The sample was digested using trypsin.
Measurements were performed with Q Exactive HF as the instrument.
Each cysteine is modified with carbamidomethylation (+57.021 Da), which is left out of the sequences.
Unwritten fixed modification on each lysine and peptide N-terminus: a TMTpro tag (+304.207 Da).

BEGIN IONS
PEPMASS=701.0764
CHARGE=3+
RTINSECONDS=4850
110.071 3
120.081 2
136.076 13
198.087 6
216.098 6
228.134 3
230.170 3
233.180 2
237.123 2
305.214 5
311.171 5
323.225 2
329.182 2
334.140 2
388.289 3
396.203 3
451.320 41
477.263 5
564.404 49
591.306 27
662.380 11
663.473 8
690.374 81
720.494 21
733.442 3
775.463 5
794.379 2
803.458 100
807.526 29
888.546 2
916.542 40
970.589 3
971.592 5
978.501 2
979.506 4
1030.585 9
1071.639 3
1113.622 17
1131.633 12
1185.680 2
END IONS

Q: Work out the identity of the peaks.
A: Imm-Y (136.076), internal NT-H2O (198.087), internal NT (216.098), internal IN (228.134), intact tag (305.214), internal INT-H2O (311.171), internal INT (329.182), y1+ (451.320), b2+ (477.263), y2+ (564.404), b3+ (591.306), a4+ (662.380), y3+ (663.473), b4+ (690.374), y4+ (720.494), a5+ (775.463), b5+ (803.458), y5+ (807.526), a6+ (888.546), b6+ (916.542), y6+ (970.589), b7+ (1030.585), y7+ (1071.639), b8-H2O+ (1113.622), b8+ (1131.633), y8+ (1185.680)

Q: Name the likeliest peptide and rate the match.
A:
* GDNVLINTYSGVLK [secure]

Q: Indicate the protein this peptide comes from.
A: mitogen-activated protein kinase kinase kinase (Map3k5, A0A8I6AEL0), residues 813 to 826; it is shared, with other genes numbering 1.

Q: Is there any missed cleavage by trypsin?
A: Zero missed sites.

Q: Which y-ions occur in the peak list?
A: y1, y2, y3, y4, y5, y6, y7 and y8.